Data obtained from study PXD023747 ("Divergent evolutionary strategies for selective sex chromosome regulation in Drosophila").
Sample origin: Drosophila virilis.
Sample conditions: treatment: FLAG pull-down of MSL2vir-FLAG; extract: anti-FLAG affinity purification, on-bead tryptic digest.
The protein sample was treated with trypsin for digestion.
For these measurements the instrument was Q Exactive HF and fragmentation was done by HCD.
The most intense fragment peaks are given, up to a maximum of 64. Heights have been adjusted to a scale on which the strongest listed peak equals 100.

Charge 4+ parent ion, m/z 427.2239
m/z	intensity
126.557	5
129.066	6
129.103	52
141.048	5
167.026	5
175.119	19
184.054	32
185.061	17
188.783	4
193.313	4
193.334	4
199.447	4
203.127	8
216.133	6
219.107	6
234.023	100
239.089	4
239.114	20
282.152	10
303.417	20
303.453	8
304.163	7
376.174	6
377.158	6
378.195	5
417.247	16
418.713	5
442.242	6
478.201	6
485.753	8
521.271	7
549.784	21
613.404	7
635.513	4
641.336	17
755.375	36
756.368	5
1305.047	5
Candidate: QQHTLGASKNSHLER
Est. probability: 0.99
Modifications: none | Molecular formula: C70H116N26O24 | Calculated monoisotopic mass: 1704.8656 Da | Precursor error: +0.5 ppm | Share of listed intensity explained: 36% | Bonds covered: 9 of 14 | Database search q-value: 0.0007 | From protein: Uncharacterized protein (Dvir\GJ10887, B4M473) | Location: 503-517 | Measured neutral mass: 1704.866 Da
Peak annotations:
- y1, 175.12
- y2, 304.16
- y3, 417.25
- y5, 641.34
- y6, 755.38
- y6(2+), 378.20
- y7(2+), 442.24
- y8(2+), 485.75
- y9(2+), 521.27
- y10(2+), 549.78
- b2-18, 239.11
- b3-18, 376.17
- b3-17, 377.16
- b4-17, 478.20